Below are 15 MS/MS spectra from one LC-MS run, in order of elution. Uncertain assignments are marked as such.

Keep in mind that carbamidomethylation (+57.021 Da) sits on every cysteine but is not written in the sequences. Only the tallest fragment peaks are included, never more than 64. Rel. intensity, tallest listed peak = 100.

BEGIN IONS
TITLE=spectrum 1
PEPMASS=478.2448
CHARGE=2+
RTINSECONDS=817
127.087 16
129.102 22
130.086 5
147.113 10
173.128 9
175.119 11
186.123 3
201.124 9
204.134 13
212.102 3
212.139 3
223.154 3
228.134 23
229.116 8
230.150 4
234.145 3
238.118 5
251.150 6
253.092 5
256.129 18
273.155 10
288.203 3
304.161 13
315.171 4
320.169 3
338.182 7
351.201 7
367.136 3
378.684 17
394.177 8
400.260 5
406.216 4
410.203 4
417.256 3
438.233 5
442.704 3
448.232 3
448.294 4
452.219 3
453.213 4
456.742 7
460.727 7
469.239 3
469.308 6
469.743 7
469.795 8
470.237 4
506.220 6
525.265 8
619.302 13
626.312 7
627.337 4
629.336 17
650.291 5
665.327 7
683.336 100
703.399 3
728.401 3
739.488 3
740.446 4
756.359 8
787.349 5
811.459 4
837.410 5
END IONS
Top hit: TK[Carbamyl]GTSSFGK (confidence 75%); alternatively [Carbamyl]-TKGTSSFGK (confidence 15%)
Fragment matches, assuming the first:
y1-H2O	129.102
y1-NH3	130.086
y1	147.113
y2-H2O	186.123
y2	204.134
b2-NH3	256.129
b2	273.155
y3	351.201
y4	438.233
p-H2O^2+	469.239
y5	525.265
y6	626.312
y7-H2O	665.327
y7	683.336
y8-NH3	837.410

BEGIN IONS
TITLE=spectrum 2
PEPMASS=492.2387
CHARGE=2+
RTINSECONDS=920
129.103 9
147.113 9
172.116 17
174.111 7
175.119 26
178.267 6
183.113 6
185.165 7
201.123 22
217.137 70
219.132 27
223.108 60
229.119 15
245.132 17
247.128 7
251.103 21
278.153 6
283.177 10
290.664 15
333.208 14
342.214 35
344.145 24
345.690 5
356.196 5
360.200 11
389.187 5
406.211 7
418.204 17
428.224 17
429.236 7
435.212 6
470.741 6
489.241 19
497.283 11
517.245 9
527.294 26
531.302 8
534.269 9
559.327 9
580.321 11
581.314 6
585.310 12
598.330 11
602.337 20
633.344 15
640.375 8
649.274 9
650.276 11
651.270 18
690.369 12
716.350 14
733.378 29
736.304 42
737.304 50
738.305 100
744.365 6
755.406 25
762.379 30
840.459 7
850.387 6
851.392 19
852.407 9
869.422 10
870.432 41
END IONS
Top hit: SYMAK[Carbamyl]GQR (confidence 90%)
Fragment matches:
y1	175.119
a2	223.108
b2	251.103
y3	360.200
y4	531.302
y5-NH3	585.310
y5	602.337
y6-NH3	716.350
y6	733.378

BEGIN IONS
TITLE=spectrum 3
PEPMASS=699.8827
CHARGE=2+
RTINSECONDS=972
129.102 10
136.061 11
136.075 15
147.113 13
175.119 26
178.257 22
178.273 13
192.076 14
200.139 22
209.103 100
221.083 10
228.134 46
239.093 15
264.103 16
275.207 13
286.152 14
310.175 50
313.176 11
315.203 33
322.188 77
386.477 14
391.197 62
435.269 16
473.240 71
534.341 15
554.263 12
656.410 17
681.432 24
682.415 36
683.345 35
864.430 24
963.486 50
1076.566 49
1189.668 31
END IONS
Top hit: AHLIVANGMTDKK via the M+1 peak (confidence 99%)
Fragment matches:
y1-H2O	129.102
y1	147.113
b2	209.103
y2	275.207
b3	322.188
b4	435.269
y9-H2O^2+	473.240
b5	534.341
y8	864.430
y9	963.486
y10	1076.566
y11	1189.668

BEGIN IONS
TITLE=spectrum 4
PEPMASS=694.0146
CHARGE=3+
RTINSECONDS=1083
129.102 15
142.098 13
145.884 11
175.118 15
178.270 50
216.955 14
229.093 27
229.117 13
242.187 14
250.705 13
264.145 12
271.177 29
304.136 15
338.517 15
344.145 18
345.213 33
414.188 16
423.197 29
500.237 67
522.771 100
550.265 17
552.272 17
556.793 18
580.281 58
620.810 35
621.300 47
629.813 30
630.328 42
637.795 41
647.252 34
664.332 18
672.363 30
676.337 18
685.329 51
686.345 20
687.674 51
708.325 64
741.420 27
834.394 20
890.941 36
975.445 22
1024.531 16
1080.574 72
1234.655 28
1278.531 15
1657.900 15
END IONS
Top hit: GAGLLQRPGTEPGHSAGSSGSR via the M+1 peak (confidence 90%)
Fragment matches:
y1	175.118
y9-H2O^2+	414.188
y9^2+	423.197
y11^2+	500.237
y6	550.265
y7	621.300
p-H2O^3+	687.674
y8	708.325
y17^2+	834.394
y18^2+	890.941
b11	1080.574
b13	1234.655

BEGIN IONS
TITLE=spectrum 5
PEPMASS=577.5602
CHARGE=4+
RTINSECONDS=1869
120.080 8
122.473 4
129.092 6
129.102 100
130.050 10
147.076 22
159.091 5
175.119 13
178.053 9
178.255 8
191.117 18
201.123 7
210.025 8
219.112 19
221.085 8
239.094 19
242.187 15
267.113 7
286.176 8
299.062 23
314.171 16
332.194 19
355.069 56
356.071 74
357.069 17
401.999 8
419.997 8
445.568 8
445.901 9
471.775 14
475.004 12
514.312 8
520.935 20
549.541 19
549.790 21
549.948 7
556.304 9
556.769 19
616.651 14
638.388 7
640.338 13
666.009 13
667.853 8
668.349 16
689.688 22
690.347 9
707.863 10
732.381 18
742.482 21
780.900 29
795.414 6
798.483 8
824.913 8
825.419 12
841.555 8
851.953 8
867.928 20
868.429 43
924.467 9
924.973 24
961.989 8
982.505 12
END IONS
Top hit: IKAFLSSPEHVNRPINGN[Deamidated]GKQ (confidence 60%); alternatively IKAFLSSPEHVNRPIN[Deamidated]GNGKQ (confidence 30%)
Fragment matches, assuming the first:
immonium F	120.080
y1-NH3	130.050
y1	147.076
b2	242.187
y3	332.194
y12^3+	445.568
y12^3+ M+1	445.901
y14^3+	520.935
y10^2+	549.790
y15^3+	549.948
y17^3+	616.651
y12^2+	667.853
y13^2+	732.381
y14^2+	780.900
y16^2+	867.928
y17^2+	924.467

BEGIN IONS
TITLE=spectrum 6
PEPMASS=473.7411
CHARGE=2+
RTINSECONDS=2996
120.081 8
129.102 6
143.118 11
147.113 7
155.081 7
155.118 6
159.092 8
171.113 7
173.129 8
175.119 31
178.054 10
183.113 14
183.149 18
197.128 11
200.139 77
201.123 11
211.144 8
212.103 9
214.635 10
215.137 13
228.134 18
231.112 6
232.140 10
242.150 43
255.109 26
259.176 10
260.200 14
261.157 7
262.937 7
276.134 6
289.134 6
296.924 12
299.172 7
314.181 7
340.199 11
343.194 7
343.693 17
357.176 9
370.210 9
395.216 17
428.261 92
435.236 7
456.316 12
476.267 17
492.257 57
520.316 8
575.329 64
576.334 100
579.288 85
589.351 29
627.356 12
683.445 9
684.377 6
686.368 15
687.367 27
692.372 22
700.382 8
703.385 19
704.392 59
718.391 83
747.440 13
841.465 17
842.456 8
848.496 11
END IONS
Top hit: [Carbamyl]-GGPLSGPYR (confidence 80%)
Fragment matches:
y1	175.119
b3	255.109
y7^2+	395.216
y3	435.236
y4	492.257
y5	579.288
y6	692.372

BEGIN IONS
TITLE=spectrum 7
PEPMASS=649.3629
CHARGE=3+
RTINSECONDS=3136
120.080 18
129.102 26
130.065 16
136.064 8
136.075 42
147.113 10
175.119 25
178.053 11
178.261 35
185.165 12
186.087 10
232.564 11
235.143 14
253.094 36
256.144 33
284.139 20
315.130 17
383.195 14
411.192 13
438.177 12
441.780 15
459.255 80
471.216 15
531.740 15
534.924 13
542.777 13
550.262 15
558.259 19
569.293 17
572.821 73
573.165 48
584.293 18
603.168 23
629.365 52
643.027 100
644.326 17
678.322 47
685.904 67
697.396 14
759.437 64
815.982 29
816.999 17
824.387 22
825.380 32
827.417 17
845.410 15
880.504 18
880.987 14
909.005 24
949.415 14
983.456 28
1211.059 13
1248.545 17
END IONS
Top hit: QGEIFLLPARVPHSPQR via the M+1 peak (confidence 99%)
Fragment matches:
immonium F	120.080
y1	175.119
b2	186.087
b3	315.130
b4-NH3	411.192
b5-NH3	558.259
y10^2+	572.821
y11^2+	629.365
p-H2O^3+	643.027
y12^2+	685.904
y13^2+	759.437
y14^2+	815.982
y15^2+	880.504
y16^2+	909.005

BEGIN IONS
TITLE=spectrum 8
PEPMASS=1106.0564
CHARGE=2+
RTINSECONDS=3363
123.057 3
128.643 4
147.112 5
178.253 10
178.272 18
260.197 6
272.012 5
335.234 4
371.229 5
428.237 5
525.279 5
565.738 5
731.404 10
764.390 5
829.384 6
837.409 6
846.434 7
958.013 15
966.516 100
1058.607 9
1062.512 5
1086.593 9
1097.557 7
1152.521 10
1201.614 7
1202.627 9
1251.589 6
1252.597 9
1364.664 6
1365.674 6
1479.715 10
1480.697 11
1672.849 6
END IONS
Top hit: YDPYTQRVEVLDNTQQLK via the M+1 peak (confidence 90%)
Fragment matches:
y1	147.112
y2	260.197
y3-NH3	371.229
y6	731.404
y7	846.434
y16-NH3^2+	958.013
y16^2+	966.516
b9	1152.521
b10	1251.589
b10 M+1	1252.597
b11	1364.664
b11 M+1	1365.674
b12	1479.715

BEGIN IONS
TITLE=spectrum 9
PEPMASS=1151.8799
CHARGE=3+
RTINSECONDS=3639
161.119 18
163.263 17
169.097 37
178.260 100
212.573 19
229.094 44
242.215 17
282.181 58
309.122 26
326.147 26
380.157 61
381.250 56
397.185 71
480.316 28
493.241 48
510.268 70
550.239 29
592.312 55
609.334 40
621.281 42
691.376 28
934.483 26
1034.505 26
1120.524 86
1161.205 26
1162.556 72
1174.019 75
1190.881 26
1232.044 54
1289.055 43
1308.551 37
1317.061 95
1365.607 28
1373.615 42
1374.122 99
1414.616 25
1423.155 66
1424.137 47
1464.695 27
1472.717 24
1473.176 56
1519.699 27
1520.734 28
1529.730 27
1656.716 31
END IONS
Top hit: NNPAIVVIGNN[Deamidated]GQINYDHQNDGATQALASCQR (confidence 80%); alternatively NNPAIVVIGN[Deamidated]NGQINYDHQNDGATQALASCQR (confidence 5%)
Fragment matches, assuming the first:
internal PA	169.097
b2	229.094
internal PAI	282.181
b3-NH3	309.122
b3	326.147
b4-NH3	380.157
internal PAIV	381.250
b4	397.185
internal PAIVV	480.316
b5-NH3	493.241
b5	510.268
y4	550.239
b6-NH3	592.312
b6	609.334
y5	621.281
b7-NH3	691.376
y9	1034.505
y11	1162.556
y21^2+	1174.019
y24-NH3^2+	1308.551
y24^2+	1317.061
y25^2+	1373.615
y25^2+ M+1	1374.122
y26-NH3^2+	1414.616
y26^2+	1423.155
y14	1519.699
y28-NH3^2+	1520.734

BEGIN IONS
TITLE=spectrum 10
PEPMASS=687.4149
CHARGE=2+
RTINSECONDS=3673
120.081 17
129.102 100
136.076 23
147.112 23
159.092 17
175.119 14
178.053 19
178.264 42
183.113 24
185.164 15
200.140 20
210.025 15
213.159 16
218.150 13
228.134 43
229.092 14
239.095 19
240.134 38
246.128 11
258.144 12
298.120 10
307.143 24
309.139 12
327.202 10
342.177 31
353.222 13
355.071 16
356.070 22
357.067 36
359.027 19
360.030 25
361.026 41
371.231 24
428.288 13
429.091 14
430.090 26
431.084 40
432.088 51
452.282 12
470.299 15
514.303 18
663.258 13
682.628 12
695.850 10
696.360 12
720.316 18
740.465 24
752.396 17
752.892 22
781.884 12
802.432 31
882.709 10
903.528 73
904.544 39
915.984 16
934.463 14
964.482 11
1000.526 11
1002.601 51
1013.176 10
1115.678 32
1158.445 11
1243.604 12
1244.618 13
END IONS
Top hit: EKLVYILPLER via the M+1 peak (confidence 99%)
Fragment matches:
immonium Y	136.076
y1	175.119
b2-H2O	240.134
b2	258.144
b3-H2O	353.222
b3	371.231
b4-H2O	452.282
b4	470.299
y4	514.303
y6	740.465
y7	903.528
y8	1002.601
y9	1115.678

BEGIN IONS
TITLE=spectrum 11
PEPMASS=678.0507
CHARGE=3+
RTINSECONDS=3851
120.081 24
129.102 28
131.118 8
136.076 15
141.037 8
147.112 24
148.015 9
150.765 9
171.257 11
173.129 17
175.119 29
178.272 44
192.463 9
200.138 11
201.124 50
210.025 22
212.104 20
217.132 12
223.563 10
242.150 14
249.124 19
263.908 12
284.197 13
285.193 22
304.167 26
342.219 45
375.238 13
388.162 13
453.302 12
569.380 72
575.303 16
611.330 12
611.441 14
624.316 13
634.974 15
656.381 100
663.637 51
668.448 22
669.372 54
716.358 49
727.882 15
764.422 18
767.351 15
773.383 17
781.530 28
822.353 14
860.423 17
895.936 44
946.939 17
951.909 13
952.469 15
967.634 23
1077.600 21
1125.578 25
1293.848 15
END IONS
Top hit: YSHLSSNKFSVLVPLLAR via the M+1 peak (confidence 90%)
Fragment matches:
immonium F	120.081
immonium Y	136.076
y1	175.119
y5^2+	285.193
b3	388.162
y5	569.380
y6	668.448
y7	781.530
y9	967.634

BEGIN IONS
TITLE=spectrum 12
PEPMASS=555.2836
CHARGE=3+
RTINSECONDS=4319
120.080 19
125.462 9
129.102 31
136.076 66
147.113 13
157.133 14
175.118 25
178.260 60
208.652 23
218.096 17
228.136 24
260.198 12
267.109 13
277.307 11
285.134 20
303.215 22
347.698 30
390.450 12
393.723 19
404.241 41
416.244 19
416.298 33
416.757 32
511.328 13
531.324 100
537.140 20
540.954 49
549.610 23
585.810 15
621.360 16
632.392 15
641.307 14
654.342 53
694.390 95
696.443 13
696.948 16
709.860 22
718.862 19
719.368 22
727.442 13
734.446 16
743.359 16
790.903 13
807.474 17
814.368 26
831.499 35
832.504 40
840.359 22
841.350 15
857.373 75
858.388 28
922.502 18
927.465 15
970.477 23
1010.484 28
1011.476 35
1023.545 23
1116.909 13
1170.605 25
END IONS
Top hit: [Carbamyl]-ALEHFTDLYDIKR (confidence 85%)
Fragment matches:
immonium F	120.080
immonium Y	136.076
y1	175.118
y3^2+	208.652
b2	228.136
internal EH	267.109
internal HF	285.134
y2	303.215
y5^2+	347.698
y6^2+	404.241
y3	416.298
y4	531.324
p-NH3^3+	549.610
y9^2+	585.810
b5	641.307
y10^2+	654.342
y5	694.390
y11-H2O^2+	709.860
y11^2+	718.862
y11^2+ M+1	719.368
y6	807.474
b7	857.373
y7	922.502
b8	970.477
y8	1023.545
y9	1170.605

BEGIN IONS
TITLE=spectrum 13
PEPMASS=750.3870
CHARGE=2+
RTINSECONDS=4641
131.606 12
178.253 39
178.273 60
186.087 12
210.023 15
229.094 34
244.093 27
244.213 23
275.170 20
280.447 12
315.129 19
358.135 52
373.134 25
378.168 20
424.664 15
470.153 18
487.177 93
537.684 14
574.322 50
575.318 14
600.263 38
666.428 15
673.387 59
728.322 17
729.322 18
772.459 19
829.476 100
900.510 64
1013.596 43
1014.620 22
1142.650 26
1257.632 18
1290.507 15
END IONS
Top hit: [Carbamyl]-ANEELAGVVAEVQK (confidence 90%)
Fragment matches:
b2	229.094
internal NE	244.093
y2	275.170
b3	358.135
internal NEE	373.134
b4-NH3	470.153
b4	487.177
y5	574.322
b5	600.263
y6	673.387
b7	728.322
y7	772.459
y8	829.476
y9	900.510
y10	1013.596
y11	1142.650

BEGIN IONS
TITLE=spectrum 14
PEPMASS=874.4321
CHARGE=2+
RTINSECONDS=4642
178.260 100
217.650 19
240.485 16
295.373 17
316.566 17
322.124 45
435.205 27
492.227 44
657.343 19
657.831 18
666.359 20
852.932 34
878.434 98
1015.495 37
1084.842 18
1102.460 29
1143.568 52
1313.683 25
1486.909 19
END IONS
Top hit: [Carbamyl]-MFLGIQHPDSAVSFR (confidence 85%)
Fragment matches:
b2	322.124
b3	435.205
b4	492.227
y12^2+	657.343
y6	666.359
y8	878.434
y9	1015.495
y10	1143.568
y12	1313.683

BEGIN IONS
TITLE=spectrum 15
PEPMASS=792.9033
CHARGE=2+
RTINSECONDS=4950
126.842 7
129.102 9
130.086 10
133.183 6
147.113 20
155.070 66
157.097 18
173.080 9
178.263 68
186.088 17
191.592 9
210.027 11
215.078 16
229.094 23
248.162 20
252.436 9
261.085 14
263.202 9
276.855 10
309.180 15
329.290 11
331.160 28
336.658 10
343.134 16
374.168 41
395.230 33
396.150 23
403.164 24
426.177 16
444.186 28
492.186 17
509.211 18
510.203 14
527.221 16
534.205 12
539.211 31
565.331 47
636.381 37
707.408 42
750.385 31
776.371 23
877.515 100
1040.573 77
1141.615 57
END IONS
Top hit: [Carbamyl]-ANNTTYGLAAGLFTK (confidence 85%)
Fragment matches:
y1-H2O	129.102
y1-NH3	130.086
y1	147.113
b2	229.094
y2	248.162
b3	343.134
y3	395.230
b4-H2O	426.177
b4	444.186
b5-H2O	527.221
y5	565.331
y6	636.381
y7	707.408
y9	877.515
y10	1040.573
y11	1141.615

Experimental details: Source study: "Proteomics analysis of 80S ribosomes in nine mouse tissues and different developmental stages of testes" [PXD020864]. The sample under study is from Mus musculus. Recorded for this sample: material: liver; time: adult; extract: 80S ribosome (monosome) proteins. Proteins were cut into peptides with trypsin. Fragmentation was carried out by HCD, with Orbitrap Fusion Lumos as the instrument.